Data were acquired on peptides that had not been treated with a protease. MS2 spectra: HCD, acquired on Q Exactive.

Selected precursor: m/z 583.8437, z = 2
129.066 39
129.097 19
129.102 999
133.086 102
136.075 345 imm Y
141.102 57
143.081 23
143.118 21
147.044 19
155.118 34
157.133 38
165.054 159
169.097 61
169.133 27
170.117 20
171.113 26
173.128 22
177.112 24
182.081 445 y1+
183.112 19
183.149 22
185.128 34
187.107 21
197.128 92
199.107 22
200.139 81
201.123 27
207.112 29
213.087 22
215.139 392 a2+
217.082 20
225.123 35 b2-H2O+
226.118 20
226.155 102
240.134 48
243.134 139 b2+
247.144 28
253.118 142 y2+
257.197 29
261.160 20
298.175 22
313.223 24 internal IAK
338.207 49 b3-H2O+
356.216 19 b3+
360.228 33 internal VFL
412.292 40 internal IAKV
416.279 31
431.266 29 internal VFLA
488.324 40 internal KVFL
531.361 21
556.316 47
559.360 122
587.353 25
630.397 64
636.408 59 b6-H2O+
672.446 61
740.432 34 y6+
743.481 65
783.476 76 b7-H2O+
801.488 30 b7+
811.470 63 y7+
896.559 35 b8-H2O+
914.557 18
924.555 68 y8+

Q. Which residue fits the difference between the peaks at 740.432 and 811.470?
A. The difference is 71.038, which corresponds to alanine (A), residue mass 71.037.

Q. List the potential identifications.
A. EIIAKVFLAY (0.99)

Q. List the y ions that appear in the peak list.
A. y1, y2, y6, y7 and y8.

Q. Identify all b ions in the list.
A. b2, b3 and b7.